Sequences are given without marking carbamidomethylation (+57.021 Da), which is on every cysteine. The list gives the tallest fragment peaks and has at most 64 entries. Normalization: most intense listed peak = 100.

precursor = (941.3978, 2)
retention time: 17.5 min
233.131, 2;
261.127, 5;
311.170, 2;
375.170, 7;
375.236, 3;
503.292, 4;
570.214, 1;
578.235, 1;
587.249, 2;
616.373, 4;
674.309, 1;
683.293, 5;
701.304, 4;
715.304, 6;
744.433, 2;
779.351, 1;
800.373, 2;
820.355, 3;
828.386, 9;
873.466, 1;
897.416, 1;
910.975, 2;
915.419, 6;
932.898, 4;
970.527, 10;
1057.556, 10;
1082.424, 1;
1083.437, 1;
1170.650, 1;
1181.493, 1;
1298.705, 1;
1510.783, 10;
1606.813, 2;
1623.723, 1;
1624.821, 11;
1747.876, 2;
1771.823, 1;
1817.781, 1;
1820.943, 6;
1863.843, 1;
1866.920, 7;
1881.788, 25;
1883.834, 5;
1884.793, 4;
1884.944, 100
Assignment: GDAQDTIVDM[+15.9949]LENCER
Posterior probability: 85%
Mods: oxidation on M10
Theoretical neutral mass: 1880.7880 Da
Bonds covered: 5 of 15
Neutral mass: 1880.781 Da
Peak annotations:
233.131, 2 "n/a";
261.127, 5 "n/a";
311.170, 2 "n/a";
375.170, 7 "n/a";
375.236, 3 "n/a";
503.292, 4 "n/a";
570.214, 1 "b6-H2O";
578.235, 1 "y4";
587.249, 2 "n/a";
616.373, 4 "n/a";
674.309, 1 "n/a";
683.293, 5 "b7-H2O";
701.304, 4 "b7";
715.304, 6 "n/a";
744.433, 2 "n/a";
779.351, 1 "n/a";
800.373, 2 "b8";
820.355, 3 "y6";
828.386, 9 "n/a";
873.466, 1 "n/a";
897.416, 1 "n/a";
910.975, 2 "n/a";
915.419, 6 "b9";
932.898, 4 "precursor-NH3(2+)";
970.527, 10 "n/a";
1057.556, 10 "n/a";
1082.424, 1 "y8";
1083.437, 1 "n/a";
1170.650, 1 "n/a";
1181.493, 1 "y9";
1298.705, 1 "n/a";
1510.783, 10 "n/a";
1606.813, 2 "n/a";
1623.723, 1 "n/a";
1624.821, 11 "n/a";
1747.876, 2 "n/a";
1771.823, 1 "n/a";
1817.781, 1 "n/a";
1820.943, 6 "n/a";
1863.843, 1 "n/a";
1866.920, 7 "n/a";
1881.788, 25 "precursor";
1883.834, 5 "n/a";
1884.793, 4 "n/a";
1884.944, 100 "n/a"

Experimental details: The sample is from Akkermansia muciniphila ATCC BAA-835. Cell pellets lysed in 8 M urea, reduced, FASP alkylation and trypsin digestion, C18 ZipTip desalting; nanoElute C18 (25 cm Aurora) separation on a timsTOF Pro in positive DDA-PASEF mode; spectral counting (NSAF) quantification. Experimental condition: strain: ATCC BAA-835; treatment: monoculture; medium: BHI base medium; material: cell pellet; time: 24 h. Digest: trypsin. The data come from timsTOF Pro.